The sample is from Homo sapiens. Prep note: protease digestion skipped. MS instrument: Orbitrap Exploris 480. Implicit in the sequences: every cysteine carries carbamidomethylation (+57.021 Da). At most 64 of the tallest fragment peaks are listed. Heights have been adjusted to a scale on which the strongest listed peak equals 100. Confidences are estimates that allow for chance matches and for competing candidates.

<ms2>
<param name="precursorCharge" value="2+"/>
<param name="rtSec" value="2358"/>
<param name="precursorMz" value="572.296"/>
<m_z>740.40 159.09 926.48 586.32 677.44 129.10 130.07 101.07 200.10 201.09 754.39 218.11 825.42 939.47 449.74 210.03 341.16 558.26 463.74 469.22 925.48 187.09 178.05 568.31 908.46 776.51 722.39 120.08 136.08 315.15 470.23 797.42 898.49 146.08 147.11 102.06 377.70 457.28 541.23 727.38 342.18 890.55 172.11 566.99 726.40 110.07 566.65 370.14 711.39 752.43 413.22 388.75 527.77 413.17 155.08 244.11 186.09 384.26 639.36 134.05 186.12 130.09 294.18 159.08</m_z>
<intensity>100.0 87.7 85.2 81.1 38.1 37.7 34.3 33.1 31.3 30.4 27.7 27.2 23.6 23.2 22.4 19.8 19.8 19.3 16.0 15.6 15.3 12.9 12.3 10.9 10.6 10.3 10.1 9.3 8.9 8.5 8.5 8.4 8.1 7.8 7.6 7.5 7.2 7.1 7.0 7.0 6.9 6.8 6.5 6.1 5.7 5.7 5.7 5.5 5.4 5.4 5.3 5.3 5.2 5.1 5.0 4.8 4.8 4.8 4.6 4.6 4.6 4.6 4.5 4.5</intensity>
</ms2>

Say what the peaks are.
218.11 y2 +QA | 186.12 b2 +KG | 457.28 b5 +LSA | 586.32 b6 +E | 740.40 b8 +PG | 926.48 b9 +W | 463.74 b9++ | 527.77 b10++ +Q | 200.10 y2-H2O | 201.09 y2-NH3 | 568.31 b6-H2O | 722.39 b8-H2O | 908.46 b9-H2O | 898.49 a9 | 155.08 int PG | 159.08 int SA | 244.11 int GW | 315.15 int WQ | 341.16 int PGW | 469.22 int PGWQ | 101.07 Q immonium | 102.06 E immonium | 159.09 W immonium

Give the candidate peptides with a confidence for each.
KGLSAEPGWQA
Match probability: 99%

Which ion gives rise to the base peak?
The ion b8 accounts for m/z 740.40: the first 8 residues (KGLSAEPG), charge 1+.